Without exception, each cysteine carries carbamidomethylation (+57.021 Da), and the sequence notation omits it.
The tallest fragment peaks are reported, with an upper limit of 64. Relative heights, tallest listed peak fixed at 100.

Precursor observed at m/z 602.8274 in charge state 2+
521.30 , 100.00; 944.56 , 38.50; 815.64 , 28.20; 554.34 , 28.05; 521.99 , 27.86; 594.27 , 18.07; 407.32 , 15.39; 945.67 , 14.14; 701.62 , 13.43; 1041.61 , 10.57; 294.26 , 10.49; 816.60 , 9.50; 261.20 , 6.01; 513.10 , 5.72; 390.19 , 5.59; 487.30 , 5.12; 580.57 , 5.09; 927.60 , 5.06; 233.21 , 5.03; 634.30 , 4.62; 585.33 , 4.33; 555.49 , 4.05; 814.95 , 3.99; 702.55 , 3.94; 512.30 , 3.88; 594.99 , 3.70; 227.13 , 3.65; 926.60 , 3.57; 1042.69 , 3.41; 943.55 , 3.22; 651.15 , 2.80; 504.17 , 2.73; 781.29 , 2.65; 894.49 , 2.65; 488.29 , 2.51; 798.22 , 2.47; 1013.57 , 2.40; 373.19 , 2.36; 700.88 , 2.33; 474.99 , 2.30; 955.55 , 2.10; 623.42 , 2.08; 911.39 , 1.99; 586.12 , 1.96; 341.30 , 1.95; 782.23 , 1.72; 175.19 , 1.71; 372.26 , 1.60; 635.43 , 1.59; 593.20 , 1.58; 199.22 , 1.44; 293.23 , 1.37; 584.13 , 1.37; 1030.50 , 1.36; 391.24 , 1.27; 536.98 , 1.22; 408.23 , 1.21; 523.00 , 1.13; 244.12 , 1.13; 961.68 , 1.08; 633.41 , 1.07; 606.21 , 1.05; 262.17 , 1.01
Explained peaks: [(294.26, "y2"), (407.32, "y3"), (554.34, "y4"), (701.62, "y5"), (815.64, "y6"), (944.56, "y7"), (1041.61, "y8"), (521.30, "y8++"), (261.20, "b2"), (390.19, "b3"), (504.17, "b4"), (926.60, "y7-H2O"), (927.60, "y7-NH3"), (373.19, "b3-NH3"), (487.30, "b4-NH3"), (634.30, "b5-NH3"), (781.29, "b6-NH3"), (894.49, "b7-NH3"), (233.21, "a2"), (391.24, "b3 isotope"), (408.23, "y3 isotope"), (555.49, "y4 isotope"), (635.43, "b5-NH3 isotope"), (702.55, "y5 isotope"), (782.23, "b6-NH3 isotope"), (816.60, "y6 isotope"), (945.67, "y7 isotope"), (1042.69, "y8 isotope")]
Candidate: YPENFFILR(+6)
Confidence in the match: 0.50
Close rivals: YPENFFLLR(+6) - 0.50
The sequence fits with Ile and with Leu.
Measured neutral mass: 1203.640 Da

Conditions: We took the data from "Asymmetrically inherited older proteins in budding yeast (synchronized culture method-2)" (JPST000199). Organism of origin: Saccharomyces cerevisiae. The study seeks yeast proteins whose older copies are preferentially retained by mother cells at division, which may contribute to replicative aging. Virgin G1 cells were grown through one synchronized cycle while newly synthesized proteins were labelled with stable-isotope amino acids; mother and daughter cells were then separated and their proteomes analysed in three datasets, each fractionated. Sample conditions: run type: fraction series; material: daughter cells; time: one synchronized cell cycle from virgin G1 cells; fraction: 10. The peptides result from digestion with trypsin. The mass spectrometer used for acquisition was LTQ Orbitrap. Fragments were measured at unit resolution, so match them within 0.5 m/z.